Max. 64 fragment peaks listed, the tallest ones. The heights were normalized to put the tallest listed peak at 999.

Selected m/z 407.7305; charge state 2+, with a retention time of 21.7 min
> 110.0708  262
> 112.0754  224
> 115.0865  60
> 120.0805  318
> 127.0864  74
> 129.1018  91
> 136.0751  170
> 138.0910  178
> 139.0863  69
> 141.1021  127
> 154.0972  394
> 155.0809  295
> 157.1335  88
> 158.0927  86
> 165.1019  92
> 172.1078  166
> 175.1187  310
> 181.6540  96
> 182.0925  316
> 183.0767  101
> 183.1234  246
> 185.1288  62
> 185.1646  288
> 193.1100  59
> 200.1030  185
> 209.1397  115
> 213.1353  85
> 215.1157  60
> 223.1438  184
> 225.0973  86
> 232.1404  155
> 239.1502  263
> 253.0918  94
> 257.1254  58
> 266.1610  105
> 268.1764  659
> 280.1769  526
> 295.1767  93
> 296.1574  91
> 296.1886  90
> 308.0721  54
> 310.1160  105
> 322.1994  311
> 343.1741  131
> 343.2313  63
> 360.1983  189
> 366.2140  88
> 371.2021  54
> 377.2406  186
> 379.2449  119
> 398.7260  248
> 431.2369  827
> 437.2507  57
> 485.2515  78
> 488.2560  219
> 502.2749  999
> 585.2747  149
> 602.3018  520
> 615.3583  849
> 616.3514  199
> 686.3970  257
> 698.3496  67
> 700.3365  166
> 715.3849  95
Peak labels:
y5: 502.2749
y6: 615.3583
y4: 431.2369
b2-18: 182.0925
y1: 175.1187
y7: 686.3970
precursor-18^2: 398.7260
y3: 360.1983
b2: 200.1030
a2: 172.1078
y2: 232.1404
y3-17: 343.1741
b2-17: 183.0767
b3-18: 295.1767
b3-17: 296.1574
internal-AL-28: 157.1335
b4-18: 366.2140
y1-17: 158.0927
y5-17: 485.2515
internal-AL: 185.1288
y2-17: 215.1157
internal-AQG: 257.1254
b5-18: 437.2507
Sequence: QALAAQGR
Certainty: confident, 99%
Modifications: none
Elemental formula: C33H59N13O11
Calculated mass: 813.4457 Da
Mass error: +0.9 ppm
Intensity explained: 42%
Bond coverage: 7 of 7
Source protein: Valine--tRNA ligase (valS, P9WFS9)
Taxon: Mycobacterium tuberculosis
Residues whose order the peaks leave open: none

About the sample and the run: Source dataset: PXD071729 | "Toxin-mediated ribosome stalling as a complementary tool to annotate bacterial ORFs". Origin (species): Mycobacterium tuberculosis H37Rv. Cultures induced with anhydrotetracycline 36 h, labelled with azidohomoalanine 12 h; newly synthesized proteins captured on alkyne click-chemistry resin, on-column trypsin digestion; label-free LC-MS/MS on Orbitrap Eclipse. Enzymatic digestion was performed using trypsin. Recorded on Orbitrap Eclipse.